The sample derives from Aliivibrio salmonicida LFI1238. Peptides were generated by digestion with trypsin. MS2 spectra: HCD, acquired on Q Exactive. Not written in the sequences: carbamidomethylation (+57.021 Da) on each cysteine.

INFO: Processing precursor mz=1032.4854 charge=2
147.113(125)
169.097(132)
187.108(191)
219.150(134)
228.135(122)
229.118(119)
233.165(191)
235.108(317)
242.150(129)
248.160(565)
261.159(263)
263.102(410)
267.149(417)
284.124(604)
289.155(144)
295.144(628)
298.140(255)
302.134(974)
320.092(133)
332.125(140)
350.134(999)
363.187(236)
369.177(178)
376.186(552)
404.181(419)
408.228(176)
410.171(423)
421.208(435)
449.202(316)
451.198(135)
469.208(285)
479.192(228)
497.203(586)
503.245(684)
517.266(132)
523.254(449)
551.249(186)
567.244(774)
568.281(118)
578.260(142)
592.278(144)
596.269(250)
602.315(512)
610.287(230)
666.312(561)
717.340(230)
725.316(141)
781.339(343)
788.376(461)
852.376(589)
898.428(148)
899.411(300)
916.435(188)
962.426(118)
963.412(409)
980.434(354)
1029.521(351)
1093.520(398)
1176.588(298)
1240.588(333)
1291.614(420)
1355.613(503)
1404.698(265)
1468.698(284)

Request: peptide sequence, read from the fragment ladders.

Precursor m/z 1032.4854, charge 2+, neutral mass 2062.956 Da.

From a start of water plus a proton (19.018), the y ions read from the C-terminal end:
y1 147.113: +128.095 = K
y2 248.160: +101.047 = T
y3 363.187: +115.027 = D
y5 567.244: +204.057 = a gap that may be G + M(+15.99) (this step gives no order)
y6 666.312: +99.068 = V
y7 781.339: +115.027 = D
y8 852.376: +71.037 = A
y9 980.434: +128.058 = Q
y10 1093.520: +113.086 = L/I
y11 1240.588: +147.068 = F
y12 1355.613: +115.025 = D
y13 1468.698: +113.085 = L/I
Delta mass, final y ion to intact peptide (MH+): 595.27 = a gap, left open

b series, N-terminal residue first, counted from a proton (1.007):
b2 187.108: +186.101 = a gap that may be S + V (this step gives no order)
b3 302.134: +115.026 = D
b4 449.202: +147.068 = F
b5 596.269: +147.067 = F

Sequence with mass gaps: [gap 186.101]DFFLDFLQADV[gap 204.057]DTK. Leu and Ile weigh the same, so both are written L.

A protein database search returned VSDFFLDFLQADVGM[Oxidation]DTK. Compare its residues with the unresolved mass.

The gap of 186.101 is VS, calculated 186.100.
The gap of 204.057 is GM[Oxidation], calculated 204.057.
Total: 2062.956 Da calculated, 2062.956 Da from the precursor.

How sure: 99%
Peaks accounted for: 147.113 [y1 +K], 248.160 [y2 +T], 363.187 [y3 +D], 567.244 [y5 +GM[Oxidation]], 666.312 [y6 +V], 781.339 [y7 +D], 852.376 [y8 +A], 980.434 [y9 +Q], 1093.520 [y10 +L], 1240.588 [y11 +F], 1355.613 [y12 +D], 1468.698 [y13 +L], 187.108 [b2 +VS], 302.134 [b3 +D], 449.202 [b4 +F], 596.269 [b5 +F], 503.245 [y5-CH4SO], 602.315 [y6-CH4SO], 717.340 [y7-CH4SO], 788.376 [y8-CH4SO], 916.435 [y9-CH4SO], 962.426 [y9-H2O], 963.412 [y9-NH3], 1029.521 [y10-CH4SO], 1176.588 [y11-CH4SO], 1291.614 [y12-CH4SO], 1404.698 [y13-CH4SO], 169.097 [b2-H2O], 284.124 [b3-H2O], 578.260 [b5-H2O], 421.208 [a4], 320.092 [internal GM[Oxidation]D], 332.125 [internal SDF-H2O], 350.134 [internal SDF], 376.186 [internal FLD], 408.228 [internal FFL], 410.171 [internal DFF], 497.203 [internal SDFF], 523.254 [internal DFFL]